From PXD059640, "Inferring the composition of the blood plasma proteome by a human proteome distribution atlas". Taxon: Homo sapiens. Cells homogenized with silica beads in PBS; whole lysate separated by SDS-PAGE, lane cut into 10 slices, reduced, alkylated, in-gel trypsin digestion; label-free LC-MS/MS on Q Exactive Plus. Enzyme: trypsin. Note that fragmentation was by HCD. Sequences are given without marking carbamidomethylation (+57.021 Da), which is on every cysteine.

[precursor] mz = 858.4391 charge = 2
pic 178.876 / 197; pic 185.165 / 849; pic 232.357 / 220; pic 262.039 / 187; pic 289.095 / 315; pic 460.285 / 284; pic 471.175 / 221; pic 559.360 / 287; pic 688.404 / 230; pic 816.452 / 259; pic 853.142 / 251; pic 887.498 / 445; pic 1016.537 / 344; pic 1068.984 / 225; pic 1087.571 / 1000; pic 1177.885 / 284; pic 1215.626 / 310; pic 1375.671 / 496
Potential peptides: {"VIQCQAEAQEVTIAR": "secure, 99%"}
Theoretical neutral mass: 1714.8672 Da
Precursor error: -2.1 ppm
Intensity explained: 75%
Bonds covered: 9 of 14
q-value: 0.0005
Specificity: one end was not made by the enzyme
Stretches of unproven order: V1-Q3, T12-R15
Labelled peaks:
pic 178.876 / 197 = none; pic 185.165 / 849 = a2; pic 232.357 / 220 = none; pic 262.039 / 187 = none; pic 289.095 / 315 = internal-QC; pic 460.285 / 284 = y4; pic 471.175 / 221 = none; pic 559.360 / 287 = y5; pic 688.404 / 230 = y6; pic 816.452 / 259 = y7; pic 853.142 / 251 = none; pic 887.498 / 445 = y8; pic 1016.537 / 344 = y9; pic 1068.984 / 225 = none; pic 1087.571 / 1000 = y10; pic 1177.885 / 284 = none; pic 1215.626 / 310 = y11; pic 1375.671 / 496 = y12